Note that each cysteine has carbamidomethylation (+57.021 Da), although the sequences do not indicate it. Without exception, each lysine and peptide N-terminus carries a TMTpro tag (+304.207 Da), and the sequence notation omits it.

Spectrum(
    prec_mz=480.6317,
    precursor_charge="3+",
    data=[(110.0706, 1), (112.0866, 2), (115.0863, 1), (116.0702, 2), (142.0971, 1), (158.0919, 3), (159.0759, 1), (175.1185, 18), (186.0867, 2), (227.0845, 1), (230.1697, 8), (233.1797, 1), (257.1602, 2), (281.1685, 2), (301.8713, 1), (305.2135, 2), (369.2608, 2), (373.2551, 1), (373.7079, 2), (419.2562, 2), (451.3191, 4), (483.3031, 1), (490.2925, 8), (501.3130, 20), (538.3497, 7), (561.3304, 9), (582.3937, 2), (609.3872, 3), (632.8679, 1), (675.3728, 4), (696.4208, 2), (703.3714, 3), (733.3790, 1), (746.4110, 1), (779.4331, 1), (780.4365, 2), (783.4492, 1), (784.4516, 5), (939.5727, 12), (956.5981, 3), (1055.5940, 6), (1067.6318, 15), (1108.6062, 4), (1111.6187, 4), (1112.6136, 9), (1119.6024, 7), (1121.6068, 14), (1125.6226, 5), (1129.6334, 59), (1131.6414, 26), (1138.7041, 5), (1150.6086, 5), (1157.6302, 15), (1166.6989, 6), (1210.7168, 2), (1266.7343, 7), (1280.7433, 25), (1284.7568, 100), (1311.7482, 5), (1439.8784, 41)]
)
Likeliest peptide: KSDQVVR, 0.95
PTMs: only the fixed ones | Mass error: -1.4 ppm | Backbone bonds with an ion: 5 of 6 | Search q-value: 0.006 | Measured neutral mass: 1438.873 Da
Peak annotations:
p: 1439.8784
y4: 501.3130
y1: 175.1185
b4: 1067.6318
b3: 939.5727
b5: 1166.6989
a5: 1138.7041
y1-NH3: 158.0919
y6: 703.3714
b1++: 369.2608
imm(R-NH3): 112.0866
tag ion: 305.2135
y2-NH3: 257.1602
y4-H2O: 483.3031
y3: 373.2551

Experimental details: Peptides were produced with trypsin as the protease. The experiment used Orbitrap Exploris 480 as its mass spectrometer. Processing: isotope clusters collapsed and converted to charge 1; other peaks left as measured.